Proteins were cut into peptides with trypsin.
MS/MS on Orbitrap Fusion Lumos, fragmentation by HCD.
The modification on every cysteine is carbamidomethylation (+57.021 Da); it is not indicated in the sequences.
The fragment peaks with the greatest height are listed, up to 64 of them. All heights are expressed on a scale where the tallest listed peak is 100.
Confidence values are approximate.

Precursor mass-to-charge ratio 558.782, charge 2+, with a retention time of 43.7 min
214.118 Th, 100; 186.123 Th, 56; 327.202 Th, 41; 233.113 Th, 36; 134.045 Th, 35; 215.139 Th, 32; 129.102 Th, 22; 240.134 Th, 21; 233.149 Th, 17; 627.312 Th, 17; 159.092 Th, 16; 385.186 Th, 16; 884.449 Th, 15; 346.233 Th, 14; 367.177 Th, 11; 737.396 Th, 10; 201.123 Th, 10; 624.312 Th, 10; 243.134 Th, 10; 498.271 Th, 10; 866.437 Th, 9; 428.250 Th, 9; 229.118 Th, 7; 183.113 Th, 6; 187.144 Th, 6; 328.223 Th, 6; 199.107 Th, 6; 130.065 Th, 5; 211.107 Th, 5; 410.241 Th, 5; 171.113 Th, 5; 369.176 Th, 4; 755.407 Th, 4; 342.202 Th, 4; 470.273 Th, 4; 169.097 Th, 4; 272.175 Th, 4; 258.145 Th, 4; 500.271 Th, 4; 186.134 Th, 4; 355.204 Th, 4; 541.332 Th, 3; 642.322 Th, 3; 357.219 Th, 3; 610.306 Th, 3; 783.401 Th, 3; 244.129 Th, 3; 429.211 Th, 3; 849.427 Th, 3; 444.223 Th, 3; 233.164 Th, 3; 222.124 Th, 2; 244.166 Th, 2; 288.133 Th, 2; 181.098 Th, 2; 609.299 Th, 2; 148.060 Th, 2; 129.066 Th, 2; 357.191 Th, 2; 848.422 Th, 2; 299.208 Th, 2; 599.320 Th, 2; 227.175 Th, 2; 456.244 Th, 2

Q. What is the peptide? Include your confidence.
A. {"EKPTWLEVD": "99%"}

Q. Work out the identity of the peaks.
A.
| m/z | ion |
|---|---|
| 134.045 | y1 |
| 159.092 | imm(W) |
| 233.113 | y2 |
| 240.134 | b2-H2O |
| 258.145 | b2 |
| 327.202 | a3 |
| 342.202 | internal-LEV |
| 367.177 | internal-PTW-H2O |
| 385.186 | internal-PTW |
| 428.250 | a4 |
| 429.211 | internal-WLE |
| 456.244 | b4 |
| 498.271 | internal-PTWL |
| 624.312 | b5-H2O |
| 627.312 | internal-PTWLE |
| 642.322 | b5 |
| 737.396 | b6-H2O |
| 755.407 | b6 |
| 866.437 | b7-H2O |
| 884.449 | b7 |

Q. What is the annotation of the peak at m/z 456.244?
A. m/z 456.244 represents b4, namely the first 4 residues (EKPT), charge 1+.

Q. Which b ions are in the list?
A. b2, b4, b5, b6 and b7.

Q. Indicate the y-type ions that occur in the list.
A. y1 and y2.